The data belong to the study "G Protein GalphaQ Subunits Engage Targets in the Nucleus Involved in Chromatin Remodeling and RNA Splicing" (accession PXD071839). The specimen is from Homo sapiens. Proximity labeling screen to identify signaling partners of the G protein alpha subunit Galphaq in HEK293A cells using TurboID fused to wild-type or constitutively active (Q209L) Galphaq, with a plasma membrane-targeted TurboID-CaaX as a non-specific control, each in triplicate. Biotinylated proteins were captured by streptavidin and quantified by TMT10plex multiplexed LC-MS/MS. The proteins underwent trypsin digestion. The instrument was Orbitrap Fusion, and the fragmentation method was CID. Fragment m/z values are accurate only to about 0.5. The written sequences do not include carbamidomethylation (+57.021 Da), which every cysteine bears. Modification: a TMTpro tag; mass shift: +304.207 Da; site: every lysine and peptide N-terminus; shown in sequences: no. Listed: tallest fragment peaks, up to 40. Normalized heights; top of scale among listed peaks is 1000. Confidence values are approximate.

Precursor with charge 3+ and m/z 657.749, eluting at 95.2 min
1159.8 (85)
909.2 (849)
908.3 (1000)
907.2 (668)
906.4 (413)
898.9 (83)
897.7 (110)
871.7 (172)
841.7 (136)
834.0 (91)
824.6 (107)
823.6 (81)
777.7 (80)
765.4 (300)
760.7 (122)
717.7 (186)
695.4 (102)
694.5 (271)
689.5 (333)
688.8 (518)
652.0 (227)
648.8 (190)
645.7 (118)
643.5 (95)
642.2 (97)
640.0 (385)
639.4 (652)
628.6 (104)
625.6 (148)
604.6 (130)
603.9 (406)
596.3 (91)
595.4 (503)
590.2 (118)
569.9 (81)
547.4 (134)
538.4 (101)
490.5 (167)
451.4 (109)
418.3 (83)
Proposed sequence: IKENLAVGSK
Certainty: near certain, 99%
Formula: C70[13C]21H158N16[15N]6O24 | Share of listed intensity explained: 41% | Bonds covered: 8 of 9 | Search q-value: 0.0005 | Source protein: Desmocollin-3 (DSC3, Q14574) | Protein positions: 480-489 | Protein's organism: Homo sapiens | Neutral mass: 1970.225 Da | Order not shown by the fragments: K2-E3
Matched peaks: 418.3 [b1], 451.4 [y1], 490.5 [b3++], 538.4 [y2], 547.4 [b4++], 595.4 [y3], 596.3 [y3 M+1], 603.9 [b5++], 639.4 [b6++], 652.0 [precursor-H2O+++], 688.8 [b7++], 694.5 [y4], 695.4 [y4 M+1], 717.7 [b8++], 765.4 [y5], 777.7 [y9++]